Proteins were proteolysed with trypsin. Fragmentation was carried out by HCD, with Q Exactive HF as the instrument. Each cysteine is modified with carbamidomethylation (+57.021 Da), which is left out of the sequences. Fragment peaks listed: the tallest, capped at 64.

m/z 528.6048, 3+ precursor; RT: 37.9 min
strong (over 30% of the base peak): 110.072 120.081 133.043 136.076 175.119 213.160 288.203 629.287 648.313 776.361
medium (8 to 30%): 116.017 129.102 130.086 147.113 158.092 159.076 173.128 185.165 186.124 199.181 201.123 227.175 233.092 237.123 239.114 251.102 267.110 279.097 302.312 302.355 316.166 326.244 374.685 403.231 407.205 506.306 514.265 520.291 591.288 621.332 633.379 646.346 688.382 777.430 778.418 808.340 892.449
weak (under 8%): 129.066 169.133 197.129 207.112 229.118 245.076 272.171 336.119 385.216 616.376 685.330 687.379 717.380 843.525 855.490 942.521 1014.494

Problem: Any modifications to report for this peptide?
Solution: No, there is none to report.

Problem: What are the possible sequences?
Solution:
1. HTAFLDEHILTMR	99%

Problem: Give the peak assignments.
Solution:
* 120.081 = immonium F
* 110.072 = immonium H
* 175.119 = y1
* 520.291 = y4
* 633.379 = y5
* 239.114 = b2
* 407.205 = y3
* 158.092 = y1-NH3
* 1014.494 = y8
* 685.330 = b6

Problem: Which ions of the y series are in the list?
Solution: y1, y3, y4, y5 and y8.

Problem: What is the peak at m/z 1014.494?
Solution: m/z 1014.494 = y8; the last 8 residues (DEHILTMR), charge 1+.

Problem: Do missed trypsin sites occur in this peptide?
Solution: No site was missed.